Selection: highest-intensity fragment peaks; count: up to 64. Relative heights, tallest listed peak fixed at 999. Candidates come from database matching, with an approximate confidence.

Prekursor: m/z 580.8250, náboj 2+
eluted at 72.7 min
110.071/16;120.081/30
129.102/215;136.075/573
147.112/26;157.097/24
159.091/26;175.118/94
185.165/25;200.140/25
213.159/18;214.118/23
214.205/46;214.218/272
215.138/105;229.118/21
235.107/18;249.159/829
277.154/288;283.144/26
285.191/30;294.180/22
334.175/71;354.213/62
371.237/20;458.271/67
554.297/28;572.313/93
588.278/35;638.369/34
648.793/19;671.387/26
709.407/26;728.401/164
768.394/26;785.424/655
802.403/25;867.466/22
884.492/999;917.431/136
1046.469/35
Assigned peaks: y1 175.118, y3 371.237, y4 458.271, y5 572.313, y6 671.387, y7 728.401, y8 785.424, y9 884.492, b2 277.154, y3-NH3 354.213, y5-H2O 554.297, y8-NH3 768.394, y9-NH3 867.466, a2 249.159, internal VG-CO 129.102, internal VG 157.097, internal IV-CO 185.165, internal IV 213.159, internal VN 214.118, Imm-Y 136.075
Peptide candidates:
1. YIVGGVNSPVR (confidence 0.99)
Elemental formula: C52H85N15O15; Calculated monoisotopic mass: 1159.6350 Da; Precursor mass error: +0.4 ppm; Explained intensity: 80%; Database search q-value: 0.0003; Observed mass: 1159.635 Da; Order not shown by the fragments: Y1-I2, P9-V10

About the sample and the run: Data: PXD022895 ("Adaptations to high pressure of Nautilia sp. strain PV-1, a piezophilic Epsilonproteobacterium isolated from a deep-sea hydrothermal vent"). Material from Nautilia sp. PV-1 was analysed. Experimental condition: strain: PV-1; material: cells; genome: NZ_CP026530. The peptides come from proteins digested with trypsin. Spectra were acquired on Q Exactive HF.